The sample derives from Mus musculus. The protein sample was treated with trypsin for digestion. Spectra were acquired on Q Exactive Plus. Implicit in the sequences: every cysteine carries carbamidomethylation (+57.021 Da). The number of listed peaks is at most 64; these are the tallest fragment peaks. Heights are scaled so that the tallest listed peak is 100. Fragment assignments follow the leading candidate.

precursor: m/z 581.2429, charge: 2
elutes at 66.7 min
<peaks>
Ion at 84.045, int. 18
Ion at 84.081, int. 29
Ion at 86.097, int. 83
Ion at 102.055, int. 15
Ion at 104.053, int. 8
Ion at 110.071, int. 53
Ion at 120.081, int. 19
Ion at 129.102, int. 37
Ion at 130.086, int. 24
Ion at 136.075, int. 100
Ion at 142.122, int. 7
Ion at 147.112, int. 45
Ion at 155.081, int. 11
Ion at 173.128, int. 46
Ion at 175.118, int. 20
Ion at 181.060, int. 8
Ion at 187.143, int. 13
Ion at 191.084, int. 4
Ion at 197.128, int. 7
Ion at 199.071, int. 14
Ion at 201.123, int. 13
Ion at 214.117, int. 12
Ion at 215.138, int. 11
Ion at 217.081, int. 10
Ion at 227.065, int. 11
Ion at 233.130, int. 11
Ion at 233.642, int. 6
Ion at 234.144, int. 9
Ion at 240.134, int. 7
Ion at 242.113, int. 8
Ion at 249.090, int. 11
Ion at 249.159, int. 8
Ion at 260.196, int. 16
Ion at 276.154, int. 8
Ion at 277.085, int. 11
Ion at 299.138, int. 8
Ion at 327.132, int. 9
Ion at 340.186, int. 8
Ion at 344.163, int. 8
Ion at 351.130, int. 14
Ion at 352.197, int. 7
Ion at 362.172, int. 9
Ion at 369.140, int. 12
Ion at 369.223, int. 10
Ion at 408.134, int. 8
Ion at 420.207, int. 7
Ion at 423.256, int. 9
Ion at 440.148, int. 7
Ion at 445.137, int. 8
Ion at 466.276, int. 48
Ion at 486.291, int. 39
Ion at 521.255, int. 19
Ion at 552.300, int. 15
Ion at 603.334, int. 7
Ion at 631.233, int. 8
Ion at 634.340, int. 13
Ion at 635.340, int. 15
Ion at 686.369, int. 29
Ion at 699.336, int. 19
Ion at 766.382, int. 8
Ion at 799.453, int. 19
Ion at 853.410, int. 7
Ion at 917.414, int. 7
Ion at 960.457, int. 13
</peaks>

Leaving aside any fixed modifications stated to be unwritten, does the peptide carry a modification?
Yes, specifically oxidation on M5.

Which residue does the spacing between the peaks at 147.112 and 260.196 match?
The observed gap, 113.084, agrees with the residue mass of leucine or isoleucine (L/I), 113.084.

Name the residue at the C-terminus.
Lysine (K).

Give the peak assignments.
84.045 (imm(E-H2O)), 84.081 (imm(K-NH3)), 86.097 (imm(L/I)), 102.055 (a1), 104.053 (imm(M)), 129.102 (y1-H2O), 130.086 (y1-NH3), 136.075 (imm(Y)), 147.112 (y1), 217.081 (a2), 227.065 (b2-H2O), 260.196 (y2), 423.256 (y3), 440.148 (int(M[Oxidation]EY)), 445.137 (b4-H2O), 552.300 (y4), 635.340 (y5-CH4SO), 699.336 (y5), 766.382 (y6-CH4SO), 853.410 (y7-CH4SO), 917.414 (y7)

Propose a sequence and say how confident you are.
EDSMM[Oxidation]EYLK
Reliability: very strong

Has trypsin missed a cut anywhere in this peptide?
There are none.

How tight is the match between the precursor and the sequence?
m/z (calc) = 581.2438; error = -1.5 ppm.

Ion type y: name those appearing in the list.
y1, y2, y3, y4, y5 and y7.